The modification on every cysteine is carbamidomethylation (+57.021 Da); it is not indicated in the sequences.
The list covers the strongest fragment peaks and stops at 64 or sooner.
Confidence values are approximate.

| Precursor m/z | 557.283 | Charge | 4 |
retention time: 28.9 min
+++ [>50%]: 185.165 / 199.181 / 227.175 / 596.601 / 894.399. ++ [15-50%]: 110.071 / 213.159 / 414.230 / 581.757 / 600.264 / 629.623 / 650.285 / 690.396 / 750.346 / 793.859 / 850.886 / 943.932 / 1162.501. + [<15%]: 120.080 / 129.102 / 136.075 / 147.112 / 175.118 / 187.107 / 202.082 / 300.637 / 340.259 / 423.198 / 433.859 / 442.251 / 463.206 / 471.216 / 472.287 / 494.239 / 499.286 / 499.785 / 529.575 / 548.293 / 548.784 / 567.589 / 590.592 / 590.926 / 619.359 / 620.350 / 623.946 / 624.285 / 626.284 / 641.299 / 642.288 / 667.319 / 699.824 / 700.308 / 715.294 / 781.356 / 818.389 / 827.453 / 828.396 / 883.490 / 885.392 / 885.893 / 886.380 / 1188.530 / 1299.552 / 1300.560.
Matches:
#1 LLLVSNSTVHGGGYLDHCQR, near certain, 99%
PTMs: only the fixed ones | Formula: C95H152N30O30S | Matched intensity: 75% | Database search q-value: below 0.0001 | Observed mass: 2225.103 Da | Order not fixed by the main ion series: G11-L15, C18-Q19
Peak annotations:
imm H	110.071
imm Y	136.075
y1	175.118
int. LV-CO	185.165
int. VS	187.107
a2	199.181
int. SN	202.082
int. LV	213.159
b2	227.175
y4++	300.637
b3	340.259
y11+++	433.859
y3	463.206
y14+++	529.575
y15+++	567.589
y10++	581.757
y16+++	596.601
y4	600.264
y17+++	629.623
y11++	650.285
y18+++	667.319
y12++	699.824
y5	715.294
y13++	750.346
y14++	793.859
y15++	850.886
y16-H2O++	885.392
y16-NH3++	885.893
y16++	894.399
y17++	943.932
y10	1162.501
y11	1299.552
y11 isotope	1300.560
Apparently also in the isolation window: DGLHAFPISR, 2+, precursor 556.80. Ions: b4 423.198, y4 472.287, b5 494.239, y5 619.359, b6 641.299, y6 690.396, y7 827.453

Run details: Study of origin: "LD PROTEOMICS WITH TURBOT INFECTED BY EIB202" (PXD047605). Sampled organism(s): Scophthalmus maximus. Conditions of this sample: material: liver lipid droplets; time: 48 hours post-injection; treatment: PBS injection (control). The enzyme used for digestion was trypsin. Mass spectrometer: Q Exactive HF. Fragmentation method: HCD.